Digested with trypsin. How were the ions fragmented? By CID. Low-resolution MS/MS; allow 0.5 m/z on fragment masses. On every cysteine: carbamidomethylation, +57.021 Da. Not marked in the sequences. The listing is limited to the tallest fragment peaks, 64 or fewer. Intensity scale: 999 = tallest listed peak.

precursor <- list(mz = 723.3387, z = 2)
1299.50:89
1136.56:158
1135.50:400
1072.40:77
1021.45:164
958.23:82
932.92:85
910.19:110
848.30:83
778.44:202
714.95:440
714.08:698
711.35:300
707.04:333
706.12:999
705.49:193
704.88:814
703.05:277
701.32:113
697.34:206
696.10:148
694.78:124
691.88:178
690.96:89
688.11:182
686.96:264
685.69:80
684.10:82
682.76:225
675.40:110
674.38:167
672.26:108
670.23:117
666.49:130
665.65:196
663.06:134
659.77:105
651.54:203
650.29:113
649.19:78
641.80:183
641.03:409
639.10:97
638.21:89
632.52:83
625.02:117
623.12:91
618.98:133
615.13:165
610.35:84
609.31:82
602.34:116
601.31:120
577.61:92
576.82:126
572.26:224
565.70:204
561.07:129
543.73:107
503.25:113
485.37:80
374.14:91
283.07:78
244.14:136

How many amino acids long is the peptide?
The peptide has 11 residues.

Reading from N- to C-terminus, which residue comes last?
Lysine [K].

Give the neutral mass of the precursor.
M = (m/z − 1.00728) × 2 = 1444.663 Da.

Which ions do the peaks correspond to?
y3	374.14
y4	503.25
y5	650.29
y6	778.44
y8	1021.45
y9	1135.50
b8	1072.40
b10	1299.50
a2	283.07
parent-H2O^2	714.08
y9 isotope	1136.56

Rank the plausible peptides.
YFNNEQFEVQK, probability 0.99